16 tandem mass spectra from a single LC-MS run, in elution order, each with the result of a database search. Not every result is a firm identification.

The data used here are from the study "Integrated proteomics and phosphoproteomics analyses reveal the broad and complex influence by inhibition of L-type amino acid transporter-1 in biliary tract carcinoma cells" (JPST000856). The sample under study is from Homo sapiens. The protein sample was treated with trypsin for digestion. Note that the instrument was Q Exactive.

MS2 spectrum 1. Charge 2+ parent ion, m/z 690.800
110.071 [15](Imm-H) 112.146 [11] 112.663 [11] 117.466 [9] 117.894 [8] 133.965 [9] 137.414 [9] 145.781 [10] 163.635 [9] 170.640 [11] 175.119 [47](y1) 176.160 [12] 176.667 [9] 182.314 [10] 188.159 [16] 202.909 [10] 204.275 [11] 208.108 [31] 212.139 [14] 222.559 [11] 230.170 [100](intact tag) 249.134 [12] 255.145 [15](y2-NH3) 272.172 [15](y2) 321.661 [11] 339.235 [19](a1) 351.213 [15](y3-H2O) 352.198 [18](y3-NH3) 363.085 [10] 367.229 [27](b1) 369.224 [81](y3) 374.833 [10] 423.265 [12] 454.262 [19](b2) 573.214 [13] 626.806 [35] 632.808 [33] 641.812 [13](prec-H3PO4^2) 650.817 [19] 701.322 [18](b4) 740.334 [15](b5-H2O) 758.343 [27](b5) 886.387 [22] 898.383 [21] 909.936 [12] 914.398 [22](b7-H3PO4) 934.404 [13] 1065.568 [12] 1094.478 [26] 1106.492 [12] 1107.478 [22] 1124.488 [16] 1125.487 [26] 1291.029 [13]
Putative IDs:
1. [+229.1629]-HSC[+57.0215]SGSS[+79.9663]PPR - good

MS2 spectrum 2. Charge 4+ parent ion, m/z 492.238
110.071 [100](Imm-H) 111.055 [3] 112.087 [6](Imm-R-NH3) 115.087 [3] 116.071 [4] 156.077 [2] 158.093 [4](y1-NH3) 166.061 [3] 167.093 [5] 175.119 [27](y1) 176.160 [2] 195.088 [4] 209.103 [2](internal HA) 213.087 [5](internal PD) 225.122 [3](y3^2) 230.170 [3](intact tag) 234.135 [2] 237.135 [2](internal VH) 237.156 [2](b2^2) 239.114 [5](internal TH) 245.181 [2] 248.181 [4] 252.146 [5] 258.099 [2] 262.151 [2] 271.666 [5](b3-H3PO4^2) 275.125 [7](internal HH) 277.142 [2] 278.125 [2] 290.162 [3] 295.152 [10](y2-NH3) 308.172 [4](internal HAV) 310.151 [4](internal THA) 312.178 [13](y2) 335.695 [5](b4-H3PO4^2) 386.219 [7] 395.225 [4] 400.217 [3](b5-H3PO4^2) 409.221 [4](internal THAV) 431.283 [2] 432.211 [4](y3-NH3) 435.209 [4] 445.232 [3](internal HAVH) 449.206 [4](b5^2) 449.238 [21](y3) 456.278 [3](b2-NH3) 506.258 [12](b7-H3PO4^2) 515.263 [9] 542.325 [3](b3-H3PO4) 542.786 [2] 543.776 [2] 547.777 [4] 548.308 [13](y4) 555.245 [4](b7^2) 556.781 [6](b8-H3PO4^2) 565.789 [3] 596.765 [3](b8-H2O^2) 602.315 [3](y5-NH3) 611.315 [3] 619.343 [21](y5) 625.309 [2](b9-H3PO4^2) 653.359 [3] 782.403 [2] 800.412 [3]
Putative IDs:
1. [+229.1629]-SRS[+79.9663]QEPDTHAVHHR - good
2. [+229.1629]-S[+79.9663]RSQEPDTHAVHHR - speculative
These differ only in where the modification sits.

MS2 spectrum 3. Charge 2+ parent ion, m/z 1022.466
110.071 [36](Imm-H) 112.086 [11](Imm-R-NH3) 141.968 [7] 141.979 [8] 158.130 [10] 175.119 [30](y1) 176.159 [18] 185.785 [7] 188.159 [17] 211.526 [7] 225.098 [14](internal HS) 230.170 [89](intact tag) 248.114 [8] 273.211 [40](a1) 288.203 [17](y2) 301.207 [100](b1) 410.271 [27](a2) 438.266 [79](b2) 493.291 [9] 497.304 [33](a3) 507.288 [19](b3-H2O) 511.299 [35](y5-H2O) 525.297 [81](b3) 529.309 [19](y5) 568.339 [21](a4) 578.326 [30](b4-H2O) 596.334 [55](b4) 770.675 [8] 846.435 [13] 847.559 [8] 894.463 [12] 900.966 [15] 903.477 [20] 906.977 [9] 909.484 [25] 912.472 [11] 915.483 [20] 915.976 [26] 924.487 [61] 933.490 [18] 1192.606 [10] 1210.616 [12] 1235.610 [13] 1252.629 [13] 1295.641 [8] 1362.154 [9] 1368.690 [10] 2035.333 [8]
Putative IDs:
1. [+229.1629]-AHSAPS[+79.9663]SGTSS[+79.9663]RPGSIR - speculative
2. [+229.1629]-AHSAPS[+79.9663]SGTSSRPGS[+79.9663]IR - speculative
3. [+229.1629]-AHSAPS[+79.9663]SGTS[+79.9663]SRPGSIR - speculative
4. [+229.1629]-AHSAPSS[+79.9663]GTSS[+79.9663]RPGSIR - speculative
These differ only in where the modification sits.

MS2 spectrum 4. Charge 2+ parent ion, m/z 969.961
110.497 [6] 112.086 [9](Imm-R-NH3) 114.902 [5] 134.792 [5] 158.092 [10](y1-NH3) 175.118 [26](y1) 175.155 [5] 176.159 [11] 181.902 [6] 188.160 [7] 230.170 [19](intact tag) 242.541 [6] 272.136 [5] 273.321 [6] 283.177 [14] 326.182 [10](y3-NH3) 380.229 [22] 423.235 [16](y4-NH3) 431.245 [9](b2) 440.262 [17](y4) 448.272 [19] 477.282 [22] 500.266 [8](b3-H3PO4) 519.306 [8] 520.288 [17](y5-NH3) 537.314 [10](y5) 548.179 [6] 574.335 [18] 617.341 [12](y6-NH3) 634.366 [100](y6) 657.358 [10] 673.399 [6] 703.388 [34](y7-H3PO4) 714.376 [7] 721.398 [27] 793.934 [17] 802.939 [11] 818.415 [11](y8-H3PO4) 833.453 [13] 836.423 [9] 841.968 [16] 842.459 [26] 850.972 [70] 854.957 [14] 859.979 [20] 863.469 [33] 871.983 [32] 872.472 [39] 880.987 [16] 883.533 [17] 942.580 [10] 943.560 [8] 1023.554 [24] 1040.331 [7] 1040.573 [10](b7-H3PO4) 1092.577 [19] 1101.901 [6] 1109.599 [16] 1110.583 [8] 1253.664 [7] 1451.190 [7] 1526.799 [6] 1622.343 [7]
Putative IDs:
1. [+229.1629]-SNS[+79.9663]LRRDS[+79.9663]PPPPAR - fair
2. [+229.1629]-S[+79.9663]NSLRRDS[+79.9663]PPPPAR - speculative
These differ only in where the modification sits.

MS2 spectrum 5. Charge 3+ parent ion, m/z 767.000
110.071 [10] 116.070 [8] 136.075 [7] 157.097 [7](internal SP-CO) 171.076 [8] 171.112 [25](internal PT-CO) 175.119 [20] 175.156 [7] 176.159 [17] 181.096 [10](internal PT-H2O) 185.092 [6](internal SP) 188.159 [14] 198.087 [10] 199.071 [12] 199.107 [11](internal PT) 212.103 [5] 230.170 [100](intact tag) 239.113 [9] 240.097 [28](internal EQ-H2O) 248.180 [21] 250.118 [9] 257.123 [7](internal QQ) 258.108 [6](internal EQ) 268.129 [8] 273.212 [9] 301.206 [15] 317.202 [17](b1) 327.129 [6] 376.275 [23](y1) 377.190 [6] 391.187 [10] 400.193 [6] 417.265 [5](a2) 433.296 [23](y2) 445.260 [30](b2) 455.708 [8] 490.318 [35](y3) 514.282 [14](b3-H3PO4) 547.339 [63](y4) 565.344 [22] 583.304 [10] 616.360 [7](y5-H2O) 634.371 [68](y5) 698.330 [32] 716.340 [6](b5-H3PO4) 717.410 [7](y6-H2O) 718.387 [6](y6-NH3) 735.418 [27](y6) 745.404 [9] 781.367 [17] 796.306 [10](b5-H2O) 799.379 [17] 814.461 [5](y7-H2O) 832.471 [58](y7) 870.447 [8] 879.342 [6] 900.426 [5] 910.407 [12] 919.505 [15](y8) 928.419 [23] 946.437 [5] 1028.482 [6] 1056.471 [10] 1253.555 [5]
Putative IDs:
1. [+229.1629]-SQS[+79.9663]SDT[+79.9663]EQQSPTSGGGK[+229.1629] - tentative
2. [+229.1629]-SQS[+79.9663]SDTEQQS[+79.9663]PTSGGGK[+229.1629] - speculative
3. [+229.1629]-SQSS[+79.9663]DT[+79.9663]EQQSPTSGGGK[+229.1629] - speculative
These differ only in where the modification sits.

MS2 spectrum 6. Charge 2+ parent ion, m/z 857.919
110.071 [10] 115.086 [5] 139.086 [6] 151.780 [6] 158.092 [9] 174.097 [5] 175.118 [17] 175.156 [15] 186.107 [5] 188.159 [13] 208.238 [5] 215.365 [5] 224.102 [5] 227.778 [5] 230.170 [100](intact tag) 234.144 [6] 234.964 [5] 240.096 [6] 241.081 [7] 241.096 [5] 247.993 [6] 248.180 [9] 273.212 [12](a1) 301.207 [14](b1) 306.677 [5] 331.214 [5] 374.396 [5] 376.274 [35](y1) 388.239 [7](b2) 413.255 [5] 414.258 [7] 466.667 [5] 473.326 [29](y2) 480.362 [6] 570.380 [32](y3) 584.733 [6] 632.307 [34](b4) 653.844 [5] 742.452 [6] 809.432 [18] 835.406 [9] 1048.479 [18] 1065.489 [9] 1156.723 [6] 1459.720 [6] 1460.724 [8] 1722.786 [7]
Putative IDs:
1. [+229.1629]-ASEDTTSGS[+79.9663]PPK[+229.1629] - tentative
2. [+229.1629]-ASEDT[+79.9663]TSGSPPK[+229.1629] - speculative
3. [+229.1629]-ASEDTT[+79.9663]SGSPPK[+229.1629] - speculative
4. [+229.1629]-ASEDTTS[+79.9663]GSPPK[+229.1629] - speculative
These differ only in where the modification sits.

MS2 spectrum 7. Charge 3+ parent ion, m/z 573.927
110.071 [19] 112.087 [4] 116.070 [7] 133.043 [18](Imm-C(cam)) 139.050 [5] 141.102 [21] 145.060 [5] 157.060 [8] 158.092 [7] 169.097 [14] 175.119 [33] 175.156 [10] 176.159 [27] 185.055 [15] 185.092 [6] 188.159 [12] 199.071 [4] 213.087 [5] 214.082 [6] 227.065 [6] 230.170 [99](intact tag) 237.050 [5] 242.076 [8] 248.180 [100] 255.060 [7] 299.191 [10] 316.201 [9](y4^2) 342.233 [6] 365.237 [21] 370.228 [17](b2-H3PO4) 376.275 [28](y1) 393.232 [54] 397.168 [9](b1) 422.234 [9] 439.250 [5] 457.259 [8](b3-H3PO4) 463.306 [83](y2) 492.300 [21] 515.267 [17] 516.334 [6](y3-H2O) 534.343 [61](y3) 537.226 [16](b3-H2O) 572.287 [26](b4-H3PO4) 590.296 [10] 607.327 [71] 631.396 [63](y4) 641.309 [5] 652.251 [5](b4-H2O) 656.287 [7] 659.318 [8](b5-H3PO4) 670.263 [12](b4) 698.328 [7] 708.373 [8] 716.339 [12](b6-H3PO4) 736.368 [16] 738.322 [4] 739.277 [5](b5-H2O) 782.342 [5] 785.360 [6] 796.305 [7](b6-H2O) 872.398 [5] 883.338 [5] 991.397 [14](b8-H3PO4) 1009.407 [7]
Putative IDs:
1. [+229.1629]-S[+79.9663]ASDSGC[+57.0215]DPASK[+229.1629] - firm

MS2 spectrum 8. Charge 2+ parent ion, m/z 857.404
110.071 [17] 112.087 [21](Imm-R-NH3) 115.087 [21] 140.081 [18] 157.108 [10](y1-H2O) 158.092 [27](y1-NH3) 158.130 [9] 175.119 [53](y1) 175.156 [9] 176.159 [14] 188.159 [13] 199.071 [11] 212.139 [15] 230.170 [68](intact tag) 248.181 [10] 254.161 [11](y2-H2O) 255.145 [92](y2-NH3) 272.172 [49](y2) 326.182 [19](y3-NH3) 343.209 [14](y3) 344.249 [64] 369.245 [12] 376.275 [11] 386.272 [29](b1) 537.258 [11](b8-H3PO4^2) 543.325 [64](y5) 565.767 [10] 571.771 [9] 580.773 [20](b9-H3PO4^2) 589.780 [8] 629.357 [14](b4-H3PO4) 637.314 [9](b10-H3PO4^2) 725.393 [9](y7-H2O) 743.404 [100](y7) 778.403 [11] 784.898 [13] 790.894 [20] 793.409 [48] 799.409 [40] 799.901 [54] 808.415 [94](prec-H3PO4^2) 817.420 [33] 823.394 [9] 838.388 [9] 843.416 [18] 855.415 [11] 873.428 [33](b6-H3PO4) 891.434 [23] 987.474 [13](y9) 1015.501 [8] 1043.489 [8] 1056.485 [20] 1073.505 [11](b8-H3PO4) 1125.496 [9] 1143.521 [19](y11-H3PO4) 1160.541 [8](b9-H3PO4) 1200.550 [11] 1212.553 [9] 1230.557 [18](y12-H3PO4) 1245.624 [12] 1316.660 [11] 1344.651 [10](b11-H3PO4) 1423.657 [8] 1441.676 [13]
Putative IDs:
1. [+229.1629]-RSSS[+79.9663]EDAESLAPR - good

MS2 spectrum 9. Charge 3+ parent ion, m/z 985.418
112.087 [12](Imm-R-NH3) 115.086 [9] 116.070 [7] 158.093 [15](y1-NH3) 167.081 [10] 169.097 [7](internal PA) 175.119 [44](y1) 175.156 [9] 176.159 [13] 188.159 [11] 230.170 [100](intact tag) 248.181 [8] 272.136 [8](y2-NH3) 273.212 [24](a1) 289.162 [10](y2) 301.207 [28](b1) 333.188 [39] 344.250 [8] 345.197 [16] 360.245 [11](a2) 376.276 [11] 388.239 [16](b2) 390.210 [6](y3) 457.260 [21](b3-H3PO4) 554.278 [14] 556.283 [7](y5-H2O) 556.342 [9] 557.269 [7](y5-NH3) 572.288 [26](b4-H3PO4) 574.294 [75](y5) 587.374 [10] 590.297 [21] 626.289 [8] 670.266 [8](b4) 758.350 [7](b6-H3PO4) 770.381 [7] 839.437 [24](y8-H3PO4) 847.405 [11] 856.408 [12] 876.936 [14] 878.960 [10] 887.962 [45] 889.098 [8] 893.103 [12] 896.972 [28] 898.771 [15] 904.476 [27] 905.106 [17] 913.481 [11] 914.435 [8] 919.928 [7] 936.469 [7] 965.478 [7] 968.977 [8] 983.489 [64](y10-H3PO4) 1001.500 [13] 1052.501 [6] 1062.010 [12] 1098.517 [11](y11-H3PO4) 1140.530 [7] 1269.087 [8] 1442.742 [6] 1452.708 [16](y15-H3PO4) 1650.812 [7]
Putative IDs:
1. [+229.1629]-ASS[+79.9663]DGEGTM[+15.9949]SRPASVDGSPVS[+79.9663]PSTNR - fair
2. [+229.1629]-ASSDGEGT[+79.9663]M[+15.9949]SRPASVDGSPVS[+79.9663]PSTNR - speculative
3. [+229.1629]-ASSDGEGTM[+15.9949]S[+79.9663]RPASVDGSPVS[+79.9663]PSTNR - speculative
These differ only in where the modification sits.

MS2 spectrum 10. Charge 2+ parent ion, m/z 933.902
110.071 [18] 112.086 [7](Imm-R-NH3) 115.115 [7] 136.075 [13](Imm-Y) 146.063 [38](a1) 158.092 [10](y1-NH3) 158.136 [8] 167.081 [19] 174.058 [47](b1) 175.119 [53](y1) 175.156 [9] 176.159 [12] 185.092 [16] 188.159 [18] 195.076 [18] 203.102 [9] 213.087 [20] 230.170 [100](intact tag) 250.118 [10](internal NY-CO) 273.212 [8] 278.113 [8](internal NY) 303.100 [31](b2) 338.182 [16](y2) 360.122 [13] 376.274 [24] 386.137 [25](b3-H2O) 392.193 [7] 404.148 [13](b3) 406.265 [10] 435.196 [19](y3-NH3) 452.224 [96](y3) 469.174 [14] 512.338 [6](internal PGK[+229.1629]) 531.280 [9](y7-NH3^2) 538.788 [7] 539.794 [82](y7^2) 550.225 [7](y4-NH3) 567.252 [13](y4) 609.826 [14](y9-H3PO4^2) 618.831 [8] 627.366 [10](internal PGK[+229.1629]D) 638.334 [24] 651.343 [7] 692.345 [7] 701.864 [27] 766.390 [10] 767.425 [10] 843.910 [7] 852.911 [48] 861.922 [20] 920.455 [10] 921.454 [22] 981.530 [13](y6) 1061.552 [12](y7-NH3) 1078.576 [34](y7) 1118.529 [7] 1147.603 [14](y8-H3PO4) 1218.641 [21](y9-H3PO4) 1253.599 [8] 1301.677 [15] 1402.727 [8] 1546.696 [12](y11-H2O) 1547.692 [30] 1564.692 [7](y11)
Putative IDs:
1. [+42.0106]-METM[+15.9949]AS[+79.9663]PGK[+229.1629]DNYR - firm

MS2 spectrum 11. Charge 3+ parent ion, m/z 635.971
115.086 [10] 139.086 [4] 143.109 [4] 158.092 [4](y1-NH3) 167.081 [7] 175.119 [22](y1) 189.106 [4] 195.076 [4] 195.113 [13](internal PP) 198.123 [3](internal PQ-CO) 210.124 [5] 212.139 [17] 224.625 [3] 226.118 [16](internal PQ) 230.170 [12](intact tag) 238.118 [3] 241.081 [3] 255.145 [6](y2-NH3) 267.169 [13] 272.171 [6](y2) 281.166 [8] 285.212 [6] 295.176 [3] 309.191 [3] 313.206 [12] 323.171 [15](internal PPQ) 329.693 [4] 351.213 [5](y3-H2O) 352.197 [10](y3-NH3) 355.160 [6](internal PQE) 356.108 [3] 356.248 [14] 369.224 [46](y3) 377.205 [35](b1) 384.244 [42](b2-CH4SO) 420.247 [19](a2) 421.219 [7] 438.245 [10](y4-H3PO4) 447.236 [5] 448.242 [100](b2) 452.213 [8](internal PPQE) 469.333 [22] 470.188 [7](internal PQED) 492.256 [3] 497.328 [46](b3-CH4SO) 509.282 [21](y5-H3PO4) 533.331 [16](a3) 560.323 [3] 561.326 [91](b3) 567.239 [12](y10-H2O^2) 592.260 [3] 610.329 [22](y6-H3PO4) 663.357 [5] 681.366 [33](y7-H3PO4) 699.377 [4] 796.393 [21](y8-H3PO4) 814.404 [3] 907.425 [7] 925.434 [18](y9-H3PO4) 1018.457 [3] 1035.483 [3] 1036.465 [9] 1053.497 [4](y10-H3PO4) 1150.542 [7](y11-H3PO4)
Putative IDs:
1. [+229.1629]-M[+15.9949]ALPPQEDATAS[+79.9663]PPR - good

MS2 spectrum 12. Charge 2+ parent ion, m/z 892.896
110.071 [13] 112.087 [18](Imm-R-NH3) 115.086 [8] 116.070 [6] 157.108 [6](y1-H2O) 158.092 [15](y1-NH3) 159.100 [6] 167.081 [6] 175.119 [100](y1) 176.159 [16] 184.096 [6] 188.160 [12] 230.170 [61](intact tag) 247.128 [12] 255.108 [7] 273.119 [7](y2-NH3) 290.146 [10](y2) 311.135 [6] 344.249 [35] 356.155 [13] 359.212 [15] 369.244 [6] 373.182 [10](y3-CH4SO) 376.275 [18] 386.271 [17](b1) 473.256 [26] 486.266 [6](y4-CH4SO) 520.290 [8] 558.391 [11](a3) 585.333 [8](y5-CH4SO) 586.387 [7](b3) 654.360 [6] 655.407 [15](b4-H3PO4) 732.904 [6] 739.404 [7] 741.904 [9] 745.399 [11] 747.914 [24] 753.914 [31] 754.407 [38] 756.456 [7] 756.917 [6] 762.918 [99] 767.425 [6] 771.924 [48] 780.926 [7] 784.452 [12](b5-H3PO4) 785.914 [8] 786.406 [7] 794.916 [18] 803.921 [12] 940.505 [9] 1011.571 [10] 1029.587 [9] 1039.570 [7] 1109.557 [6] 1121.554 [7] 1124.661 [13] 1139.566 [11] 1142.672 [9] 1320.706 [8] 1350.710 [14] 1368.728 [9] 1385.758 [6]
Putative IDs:
1. [+229.1629]-RSLS[+79.9663]ESS[+79.9663]VIM[+15.9949]DR - tentative
2. [+229.1629]-RSLS[+79.9663]ES[+79.9663]SVIM[+15.9949]DR - tentative
3. [+229.1629]-RSLSES[+79.9663]S[+79.9663]VIM[+15.9949]DR - speculative
These differ only in where the modification sits.

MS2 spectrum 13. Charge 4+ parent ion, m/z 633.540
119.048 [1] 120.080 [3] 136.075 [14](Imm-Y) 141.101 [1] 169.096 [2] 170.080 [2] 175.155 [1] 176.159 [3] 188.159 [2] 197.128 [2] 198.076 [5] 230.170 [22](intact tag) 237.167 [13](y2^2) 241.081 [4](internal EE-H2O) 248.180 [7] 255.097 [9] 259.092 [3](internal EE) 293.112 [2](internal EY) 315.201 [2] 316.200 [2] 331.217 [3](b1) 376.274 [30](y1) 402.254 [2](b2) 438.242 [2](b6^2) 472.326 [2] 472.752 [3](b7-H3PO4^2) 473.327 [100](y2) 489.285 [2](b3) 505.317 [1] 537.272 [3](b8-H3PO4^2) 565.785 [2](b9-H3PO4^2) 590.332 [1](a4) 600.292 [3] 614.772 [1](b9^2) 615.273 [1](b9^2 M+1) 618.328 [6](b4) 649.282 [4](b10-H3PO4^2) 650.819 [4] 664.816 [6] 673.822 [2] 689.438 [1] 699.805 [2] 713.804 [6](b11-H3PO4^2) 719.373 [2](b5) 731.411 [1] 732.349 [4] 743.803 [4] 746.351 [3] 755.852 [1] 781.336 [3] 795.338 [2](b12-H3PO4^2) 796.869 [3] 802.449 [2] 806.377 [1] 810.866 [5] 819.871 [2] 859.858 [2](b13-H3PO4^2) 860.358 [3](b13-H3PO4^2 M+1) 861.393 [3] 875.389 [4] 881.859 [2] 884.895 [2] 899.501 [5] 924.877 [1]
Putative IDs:
1. [+229.1629]-TASETRS[+79.9663]EGS[+79.9663]EYEEIPK[+229.1629] - good
2. [+229.1629]-TASETRS[+79.9663]EGSEY[+79.9663]EEIPK[+229.1629] - speculative
These differ only in where the modification sits.

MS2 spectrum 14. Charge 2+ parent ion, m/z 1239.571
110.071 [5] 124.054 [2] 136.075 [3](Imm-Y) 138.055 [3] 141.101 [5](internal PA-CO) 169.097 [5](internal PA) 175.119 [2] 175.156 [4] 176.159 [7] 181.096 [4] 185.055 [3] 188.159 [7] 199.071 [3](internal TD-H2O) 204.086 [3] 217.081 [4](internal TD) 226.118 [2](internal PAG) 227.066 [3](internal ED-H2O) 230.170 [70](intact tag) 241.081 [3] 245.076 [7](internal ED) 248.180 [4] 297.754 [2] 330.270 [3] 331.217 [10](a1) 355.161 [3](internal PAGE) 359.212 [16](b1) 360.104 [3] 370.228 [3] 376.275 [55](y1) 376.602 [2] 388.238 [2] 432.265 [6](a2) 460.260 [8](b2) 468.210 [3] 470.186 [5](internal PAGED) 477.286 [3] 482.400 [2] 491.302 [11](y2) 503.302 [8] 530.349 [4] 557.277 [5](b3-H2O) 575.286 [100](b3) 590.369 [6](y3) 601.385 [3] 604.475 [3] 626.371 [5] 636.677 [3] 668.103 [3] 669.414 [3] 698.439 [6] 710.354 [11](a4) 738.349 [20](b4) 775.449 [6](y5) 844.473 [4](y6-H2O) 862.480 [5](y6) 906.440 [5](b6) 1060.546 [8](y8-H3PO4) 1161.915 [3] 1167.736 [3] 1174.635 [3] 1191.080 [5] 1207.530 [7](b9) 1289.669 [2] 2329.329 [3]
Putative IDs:
1. [+229.1629]-ETDYPAGEDLS[+79.9663]ESGQVDK[+229.1629] - good
2. [+229.1629]-ETDYPAGEDLSES[+79.9663]GQVDK[+229.1629] - speculative
These differ only in where the modification sits.

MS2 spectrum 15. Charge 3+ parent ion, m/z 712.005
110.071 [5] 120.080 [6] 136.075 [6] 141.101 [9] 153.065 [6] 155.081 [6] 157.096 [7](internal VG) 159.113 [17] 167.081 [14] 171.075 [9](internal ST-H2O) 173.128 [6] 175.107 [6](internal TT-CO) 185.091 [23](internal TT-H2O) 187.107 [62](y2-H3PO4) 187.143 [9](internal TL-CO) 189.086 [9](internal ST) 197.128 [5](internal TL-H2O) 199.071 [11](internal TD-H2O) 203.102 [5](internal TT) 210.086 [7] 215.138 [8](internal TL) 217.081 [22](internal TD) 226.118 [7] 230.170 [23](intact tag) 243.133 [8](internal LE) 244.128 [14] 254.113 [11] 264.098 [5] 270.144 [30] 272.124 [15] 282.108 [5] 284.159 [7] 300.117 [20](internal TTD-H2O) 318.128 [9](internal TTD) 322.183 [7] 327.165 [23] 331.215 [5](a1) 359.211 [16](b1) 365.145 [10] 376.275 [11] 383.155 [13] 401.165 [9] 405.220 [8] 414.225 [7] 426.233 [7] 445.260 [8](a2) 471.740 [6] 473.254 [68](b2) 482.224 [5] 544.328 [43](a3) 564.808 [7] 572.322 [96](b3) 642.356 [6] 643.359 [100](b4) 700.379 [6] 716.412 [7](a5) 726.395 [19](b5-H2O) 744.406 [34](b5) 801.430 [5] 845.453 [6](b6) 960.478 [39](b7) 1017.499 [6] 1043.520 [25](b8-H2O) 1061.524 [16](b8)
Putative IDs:
1. [+229.1629]-ENVATTDTLESTTVGTS[+79.9663]V - tentative
2. [+229.1629]-ENVATTDTLES[+79.9663]TTVGTSV - speculative
3. [+229.1629]-ENVATTDTLESTT[+79.9663]VGTSV - speculative
4. [+229.1629]-ENVATTDTLEST[+79.9663]TVGTSV - speculative
These differ only in where the modification sits.

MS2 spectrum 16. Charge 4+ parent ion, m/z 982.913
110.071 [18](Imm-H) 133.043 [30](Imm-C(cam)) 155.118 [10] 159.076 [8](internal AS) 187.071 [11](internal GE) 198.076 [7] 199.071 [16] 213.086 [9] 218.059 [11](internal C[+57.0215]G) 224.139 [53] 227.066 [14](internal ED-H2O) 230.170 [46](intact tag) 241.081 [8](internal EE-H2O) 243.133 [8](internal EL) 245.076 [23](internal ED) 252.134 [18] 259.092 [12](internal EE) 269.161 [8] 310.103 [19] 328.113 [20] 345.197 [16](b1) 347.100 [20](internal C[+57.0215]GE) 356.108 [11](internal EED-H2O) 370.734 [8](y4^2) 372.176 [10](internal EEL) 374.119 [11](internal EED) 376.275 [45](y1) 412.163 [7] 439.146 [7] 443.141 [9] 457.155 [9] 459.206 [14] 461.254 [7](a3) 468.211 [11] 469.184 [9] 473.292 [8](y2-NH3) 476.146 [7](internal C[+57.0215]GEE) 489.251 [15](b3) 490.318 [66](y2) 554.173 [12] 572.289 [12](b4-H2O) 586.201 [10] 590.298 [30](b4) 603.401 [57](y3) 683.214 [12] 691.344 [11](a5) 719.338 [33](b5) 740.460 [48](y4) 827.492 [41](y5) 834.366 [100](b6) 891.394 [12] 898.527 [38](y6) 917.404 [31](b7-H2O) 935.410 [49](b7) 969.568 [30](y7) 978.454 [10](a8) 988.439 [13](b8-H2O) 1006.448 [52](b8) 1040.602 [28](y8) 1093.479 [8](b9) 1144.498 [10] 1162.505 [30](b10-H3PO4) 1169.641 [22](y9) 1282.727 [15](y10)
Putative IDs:
1. [+229.1629]-DGSTEDTASS[+79.9663]LC[+57.0215]GEEDT[+79.9663]EDEELEAAASHLNK[+229.1629] - good
2. [+229.1629]-DGSTEDTAS[+79.9663]SLC[+57.0215]GEEDT[+79.9663]EDEELEAAASHLNK[+229.1629] - speculative
These differ only in where the modification sits.